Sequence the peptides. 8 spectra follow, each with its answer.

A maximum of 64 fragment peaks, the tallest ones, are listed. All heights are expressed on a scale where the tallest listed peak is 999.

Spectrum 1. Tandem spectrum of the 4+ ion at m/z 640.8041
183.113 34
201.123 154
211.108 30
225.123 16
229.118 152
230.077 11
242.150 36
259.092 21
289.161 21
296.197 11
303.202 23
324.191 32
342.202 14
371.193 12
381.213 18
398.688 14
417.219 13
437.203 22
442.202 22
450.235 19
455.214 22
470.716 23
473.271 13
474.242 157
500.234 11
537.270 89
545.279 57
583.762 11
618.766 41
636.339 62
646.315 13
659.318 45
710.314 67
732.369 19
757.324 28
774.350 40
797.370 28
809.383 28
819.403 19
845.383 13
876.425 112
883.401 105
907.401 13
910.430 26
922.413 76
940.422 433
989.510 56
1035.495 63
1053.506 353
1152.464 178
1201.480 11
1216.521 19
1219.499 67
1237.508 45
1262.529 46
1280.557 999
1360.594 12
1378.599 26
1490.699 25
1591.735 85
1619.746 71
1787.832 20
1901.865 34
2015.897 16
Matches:
1. LQEEIDKKFDEDEPANNAGQNR (90%)
Molecular formula: C106H166N32O42; Calculated monoisotopic mass: 2559.1837 Da; Precursor mass error: +1.4 ppm; Bond coverage: 11 of 21; Protein: Uncharacterized protein (NVIE_027010, A0A060HNE0); Stretches of unproven order: L1-Q2, I5-D12, P14-A15, N21-R22
Peak labels: 474.242 is y(4) | 1619.746 is b(13) | 545.279 is y(5) | 659.318 is y(6) | 242.150 is b(2) | 1901.865 is b(16) | 1490.699 is b(12) | 289.161 is y(2) | 1787.832 is b(15) | 225.123 is b(2)-NH3 | 417.219 is y(3) | 371.193 is b(3) | 500.234 is b(4)

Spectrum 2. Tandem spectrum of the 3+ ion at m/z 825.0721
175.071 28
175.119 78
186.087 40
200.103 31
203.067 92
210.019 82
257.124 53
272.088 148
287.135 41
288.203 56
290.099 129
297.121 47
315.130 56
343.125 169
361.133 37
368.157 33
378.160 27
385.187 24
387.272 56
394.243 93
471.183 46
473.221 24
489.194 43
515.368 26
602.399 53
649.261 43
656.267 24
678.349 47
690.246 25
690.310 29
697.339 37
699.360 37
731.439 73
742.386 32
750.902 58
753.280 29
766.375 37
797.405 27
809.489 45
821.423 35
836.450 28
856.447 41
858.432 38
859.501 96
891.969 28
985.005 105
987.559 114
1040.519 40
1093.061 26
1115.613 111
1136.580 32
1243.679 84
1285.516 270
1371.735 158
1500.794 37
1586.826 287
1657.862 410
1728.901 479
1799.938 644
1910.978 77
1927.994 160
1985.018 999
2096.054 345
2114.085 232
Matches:
1. SDSAQGQAAASQQQQQQESKVLR (99%)
Molecular formula: C98H165N35O40; Calculated monoisotopic mass: 2472.1953 Da; Precursor mass error: -0.3 ppm; Bond coverage: 20 of 22; Protein: ABC uptake transporter, substrate-binding protein (NVIE_024150, A0A060HND3); Stretches of unproven order: S1-D2, S11-Q12
Peak labels: 1985.018 is y(18) | 1799.938 is y(16) | 1728.901 is y(15) | 1657.862 is y(14) | 2096.054 is y(19)-NH3 | 1586.826 is y(13) | 343.125 is b(4)-H2O | 1927.994 is y(17) | 1371.735 is y(11) | 272.088 is b(3)-H2O | 290.099 is b(3) | 987.559 is y(8) | 1115.613 is y(9) | 859.501 is y(7) | 203.067 is b(2) | 1243.679 is y(10) | 175.119 is y(1) | 1910.978 is y(17)-NH3 | 731.439 is y(6) | 387.272 is y(3) | 288.203 is y(2) | 602.399 is y(5) | 257.124 is int QQ | 471.183 is b(5)-H2O | 489.194 is b(5) | 287.135 is int SAQ | 856.447 is y(15)-NH3^2 | 186.087 is int QG | 361.133 is b(4) | 200.103 is int AQ | 175.071 is a(2) | 515.368 is y(4) | 385.187 is int QQQ | 656.267 is b(7)-H2O

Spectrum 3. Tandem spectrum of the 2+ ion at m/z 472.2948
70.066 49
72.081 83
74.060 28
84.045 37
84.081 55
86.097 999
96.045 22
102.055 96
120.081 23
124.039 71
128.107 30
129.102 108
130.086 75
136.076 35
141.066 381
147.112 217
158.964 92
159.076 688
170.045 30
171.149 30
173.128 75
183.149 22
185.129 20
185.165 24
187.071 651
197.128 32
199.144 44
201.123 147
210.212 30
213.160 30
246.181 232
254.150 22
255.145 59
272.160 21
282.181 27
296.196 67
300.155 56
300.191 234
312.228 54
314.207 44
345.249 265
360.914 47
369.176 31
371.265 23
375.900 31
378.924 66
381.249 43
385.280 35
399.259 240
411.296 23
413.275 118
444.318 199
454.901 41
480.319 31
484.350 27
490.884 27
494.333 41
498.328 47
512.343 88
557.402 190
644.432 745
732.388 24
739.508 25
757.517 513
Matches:
1. GELSLVVVK (99%)
Molecular formula: C43H78N10O13; Calculated monoisotopic mass: 942.5750 Da; Precursor mass error: +0.1 ppm; Bond coverage: 7 of 8; Protein: Monovalent cation/proton antiporter-2 family protein (NVIE_020730, A0A060HLG2); Stretches of unproven order: G1-E2
Peak labels: 86.097 is immonium L/I | 644.432 is y(6) | 159.076 is a(2) | 187.071 is b(2) | 757.517 is y(7) | 345.249 is y(3) | 399.259 is int SLVV | 300.191 is int SLV | 246.181 is y(2) | 147.112 is y(1) | 444.318 is y(4) | 557.402 is y(5) | 201.123 is int LS | 413.275 is int LSLV | 129.102 is y(1)-H2O | 102.055 is immonium E | 72.081 is immonium V | 173.128 is int LS-CO | 130.086 is y(1)-NH3 | 300.155 is b(3) | 84.081 is immonium K-NH3 | 312.228 is int LVV | 314.207 is y(6)-NH3^2 | 199.144 is int VV | 84.045 is immonium E-H2O | 369.176 is b(4)-H2O | 213.160 is int LV | 171.149 is int VV-CO | 282.181 is int SLV-H2O | 739.508 is y(7)-H2O | 185.165 is int LV-CO | 411.296 is int LVVV | 272.160 is a(3)

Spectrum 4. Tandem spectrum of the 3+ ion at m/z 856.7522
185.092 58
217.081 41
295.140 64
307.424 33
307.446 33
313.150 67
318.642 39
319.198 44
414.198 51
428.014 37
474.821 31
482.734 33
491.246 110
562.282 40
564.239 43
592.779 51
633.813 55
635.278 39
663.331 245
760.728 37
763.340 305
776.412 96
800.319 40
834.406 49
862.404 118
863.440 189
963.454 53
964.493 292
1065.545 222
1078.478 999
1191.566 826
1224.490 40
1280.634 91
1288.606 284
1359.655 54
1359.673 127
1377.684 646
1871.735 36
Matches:
1. DRYEAQVTDLPSQTTSITAGDATK (99%)
Molecular formula: C107H174N30O43; Calculated monoisotopic mass: 2567.2351 Da; Precursor mass error: -0.1 ppm; Bond coverage: 16 of 23; Protein: DUF6438 domain-containing protein (NVIE_000070, A0A060HBN0); Stretches of unproven order: D1-E4, S12-Q13, G20-D21, A22-K24
Peak labels: 1078.478 is b(9) | 1191.566 is b(10) | 1377.684 is y(14) | 763.340 is b(6) | 964.493 is y(10) | 1288.606 is b(11) | 663.331 is y(7) | 1065.545 is y(11) | 863.440 is y(9) | 1359.673 is y(14)-H2O | 862.404 is b(7) | 491.246 is y(5) | 776.412 is y(8) | 1280.634 is y(13) | 313.150 is int PSQ | 295.140 is int PSQ-H2O | 185.092 is int PS | 963.454 is b(8) | 414.198 is int PSQT | 834.406 is a(7) | 319.198 is y(3) | 564.239 is b(4) | 217.081 is int TD | 562.282 is y(6) | 635.278 is b(5)

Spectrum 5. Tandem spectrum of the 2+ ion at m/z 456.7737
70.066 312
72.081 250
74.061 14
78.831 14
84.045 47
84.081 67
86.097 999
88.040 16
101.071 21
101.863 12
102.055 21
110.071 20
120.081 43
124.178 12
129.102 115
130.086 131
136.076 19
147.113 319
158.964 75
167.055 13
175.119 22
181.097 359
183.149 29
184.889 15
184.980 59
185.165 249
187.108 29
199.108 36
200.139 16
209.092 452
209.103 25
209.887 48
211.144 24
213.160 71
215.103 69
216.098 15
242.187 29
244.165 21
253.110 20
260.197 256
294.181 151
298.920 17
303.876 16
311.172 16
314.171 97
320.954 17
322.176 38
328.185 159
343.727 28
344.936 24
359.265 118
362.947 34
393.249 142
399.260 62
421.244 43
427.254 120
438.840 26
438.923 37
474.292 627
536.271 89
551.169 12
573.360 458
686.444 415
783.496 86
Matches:
1. EPLVDVIK (99%)
Molecular formula: C42H73N9O13; Calculated monoisotopic mass: 911.5328 Da; Precursor mass error: +0.1 ppm; Bond coverage: 7 of 7; Protein: Heat shock protein Hsp20 (hsp20-4, A0A060HNB5); Stretches of unproven order: none
Peak labels: 86.097 is immonium L/I | 474.292 is y(4) | 573.360 is y(5) | 209.092 is b(2)-H2O | 686.444 is y(6) | 147.113 is y(1) | 70.066 is immonium P | 260.197 is y(2) | 72.081 is immonium V | 185.165 is int LV-CO | 328.185 is int LVD | 130.086 is y(1)-NH3 | 427.254 is int LVDV | 359.265 is y(3) | 129.102 is y(1)-H2O | 314.171 is int VDV | 536.271 is b(5)-H2O | 783.496 is y(7) | 213.160 is int LV | 215.103 is int VD | 84.081 is immonium K-NH3 | 84.045 is immonium E-H2O | 421.244 is b(4)-H2O | 322.176 is b(3)-H2O | 199.108 is a(2) | 187.108 is int VD-CO | 183.149 is int PL-CO | 242.187 is y(2)-H2O | 343.727 is y(6)^2 | 211.144 is int PL | 102.055 is a(1) | 88.040 is immonium D

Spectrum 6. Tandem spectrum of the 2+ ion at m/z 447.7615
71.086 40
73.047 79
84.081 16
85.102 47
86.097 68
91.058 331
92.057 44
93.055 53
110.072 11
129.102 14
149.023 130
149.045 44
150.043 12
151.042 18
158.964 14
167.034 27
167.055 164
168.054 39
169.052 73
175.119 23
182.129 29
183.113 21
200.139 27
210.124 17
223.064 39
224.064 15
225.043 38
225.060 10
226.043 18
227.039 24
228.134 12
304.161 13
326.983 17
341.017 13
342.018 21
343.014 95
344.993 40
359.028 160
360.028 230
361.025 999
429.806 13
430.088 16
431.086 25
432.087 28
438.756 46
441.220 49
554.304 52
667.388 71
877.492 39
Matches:
1. QVLLHER (90%)
Molecular formula: C39H67N13O11; Calculated monoisotopic mass: 893.5083 Da; Precursor mass error: +0.2 ppm; Bond coverage: 5 of 6; Protein: Uncharacterized protein (NVIE_005230, A0A060HDB2); Stretches of unproven order: Q1-V2
Peak labels: 667.388 is y(5) | 86.097 is immonium L/I | 554.304 is y(4) | 441.220 is y(3) | 438.756 is p-H2O^2 | 200.139 is a(2) | 175.119 is y(1) | 210.124 is b(2)-H2O | 304.161 is y(2) | 228.134 is b(2) | 110.072 is immonium H

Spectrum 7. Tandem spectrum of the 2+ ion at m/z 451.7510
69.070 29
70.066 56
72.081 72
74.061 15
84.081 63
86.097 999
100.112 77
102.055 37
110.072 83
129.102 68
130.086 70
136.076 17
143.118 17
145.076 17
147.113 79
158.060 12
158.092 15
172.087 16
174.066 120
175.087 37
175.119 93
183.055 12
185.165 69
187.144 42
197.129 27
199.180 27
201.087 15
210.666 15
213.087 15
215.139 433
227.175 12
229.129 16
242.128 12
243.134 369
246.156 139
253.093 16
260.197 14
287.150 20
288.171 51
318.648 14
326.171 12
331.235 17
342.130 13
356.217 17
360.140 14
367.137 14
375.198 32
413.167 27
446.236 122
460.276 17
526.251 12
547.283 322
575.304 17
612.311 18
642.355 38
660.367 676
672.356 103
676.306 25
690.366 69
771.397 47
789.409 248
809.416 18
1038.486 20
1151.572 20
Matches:
1. IELTAEAR (99%)
Molecular formula: C38H67N11O14; Calculated monoisotopic mass: 901.4869 Da; Precursor mass error: +0.6 ppm; Bond coverage: 7 of 7; Protein: histidine kinase (NVIE_026350, A0A060HK76); Stretches of unproven order: none
Peak labels: 86.097 is immonium L/I | 660.367 is y(6) | 215.139 is a(2) | 243.134 is b(2) | 547.283 is y(5) | 789.409 is y(7) | 246.156 is y(2) | 446.236 is y(4) | 175.119 is y(1) | 771.397 is y(7)-H2O | 642.355 is y(6)-H2O | 102.055 is immonium E | 375.198 is y(3) | 356.217 is b(3) | 229.129 is y(2)-NH3 | 74.061 is immonium T | 158.092 is y(1)-NH3 | 201.087 is int AE

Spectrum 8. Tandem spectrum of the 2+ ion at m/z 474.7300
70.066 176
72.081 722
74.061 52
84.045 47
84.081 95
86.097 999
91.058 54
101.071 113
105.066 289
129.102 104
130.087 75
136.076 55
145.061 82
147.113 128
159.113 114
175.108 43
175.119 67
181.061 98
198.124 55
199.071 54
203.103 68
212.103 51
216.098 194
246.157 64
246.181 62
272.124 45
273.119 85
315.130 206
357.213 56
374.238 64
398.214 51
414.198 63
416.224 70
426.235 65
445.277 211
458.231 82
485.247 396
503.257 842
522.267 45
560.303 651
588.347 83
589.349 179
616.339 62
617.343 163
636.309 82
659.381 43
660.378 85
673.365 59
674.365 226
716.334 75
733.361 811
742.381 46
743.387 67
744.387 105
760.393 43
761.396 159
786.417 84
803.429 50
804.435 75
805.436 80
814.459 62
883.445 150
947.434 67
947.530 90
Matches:
1. SQPNFEAR (99%)
Molecular formula: C40H61N13O14; Calculated monoisotopic mass: 947.4461 Da; Precursor mass error: -0.7 ppm; Bond coverage: 5 of 7; Protein: DNA-directed RNA polymerase subunit beta (rpoB, A0A060HG39); Stretches of unproven order: S1-Q2, F5-E6
Peak labels: 733.361 is y(6) | 216.098 is b(2) | 70.066 is immonium P | 101.071 is immonium Q | 636.309 is y(5) | 716.334 is y(6)-NH3 | 175.119 is y(1) | 246.157 is y(2) | 199.071 is b(2)-NH3 | 84.045 is immonium E-H2O | 522.267 is y(4)

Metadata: Species of origin: Nitrososphaera viennensis EN76. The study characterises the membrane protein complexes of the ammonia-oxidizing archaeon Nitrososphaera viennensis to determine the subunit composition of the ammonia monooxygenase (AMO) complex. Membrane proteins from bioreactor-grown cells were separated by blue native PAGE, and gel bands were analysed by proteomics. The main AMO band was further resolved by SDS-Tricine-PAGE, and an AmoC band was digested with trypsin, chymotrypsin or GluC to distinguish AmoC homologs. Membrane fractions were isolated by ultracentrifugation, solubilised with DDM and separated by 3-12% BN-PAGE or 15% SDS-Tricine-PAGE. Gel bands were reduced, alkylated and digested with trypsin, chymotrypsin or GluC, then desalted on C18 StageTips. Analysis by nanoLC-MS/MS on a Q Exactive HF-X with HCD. Proteins were subjected to digestion with trypsin. Multiply charged fragments may be listed at their singly charged m/z, since the data were charge-deconvoluted.